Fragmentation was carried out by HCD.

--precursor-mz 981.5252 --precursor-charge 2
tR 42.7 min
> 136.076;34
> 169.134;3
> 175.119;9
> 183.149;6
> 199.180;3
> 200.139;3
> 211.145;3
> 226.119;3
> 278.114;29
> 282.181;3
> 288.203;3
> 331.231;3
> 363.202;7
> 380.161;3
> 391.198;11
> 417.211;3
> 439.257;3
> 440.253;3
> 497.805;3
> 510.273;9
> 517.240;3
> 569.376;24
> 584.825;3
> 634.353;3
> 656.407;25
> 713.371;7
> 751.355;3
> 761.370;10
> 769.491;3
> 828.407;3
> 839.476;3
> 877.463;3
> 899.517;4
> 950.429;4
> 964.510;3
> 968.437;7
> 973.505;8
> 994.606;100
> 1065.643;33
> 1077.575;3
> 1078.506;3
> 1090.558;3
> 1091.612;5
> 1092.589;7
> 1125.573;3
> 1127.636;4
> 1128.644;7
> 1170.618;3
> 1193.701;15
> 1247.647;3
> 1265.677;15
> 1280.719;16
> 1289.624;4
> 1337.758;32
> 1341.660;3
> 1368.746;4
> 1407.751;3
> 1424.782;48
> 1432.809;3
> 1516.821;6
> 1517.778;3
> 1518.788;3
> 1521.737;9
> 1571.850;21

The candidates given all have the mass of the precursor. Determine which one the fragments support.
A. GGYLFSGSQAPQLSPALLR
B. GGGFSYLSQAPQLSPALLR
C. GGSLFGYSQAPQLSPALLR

A: GGYLFSGSQAPQLSPALLR. Matched ions (b and y): 16 for A, 11 for B and 11 for C.

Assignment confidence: very strong, 99%
Peak assignments:
136.076: immonium Y
175.119: y(1)
226.119: internal PQ
278.114: b(3)
282.181: internal PAL
288.203: y(2)
363.202: a(4)
391.198: b(4)
497.805: y(9) 2+
569.376: y(5)
656.407: y(6)
769.491: y(7)
950.429: b(10)-H2O
968.437: b(10)
994.606: y(9)
1065.643: y(10)
1193.701: y(11)
1280.719: y(12)
1289.624: b(13)-NH3
1337.758: y(13)
1407.751: y(14)-NH3
1424.782: y(14)
1571.850: y(15)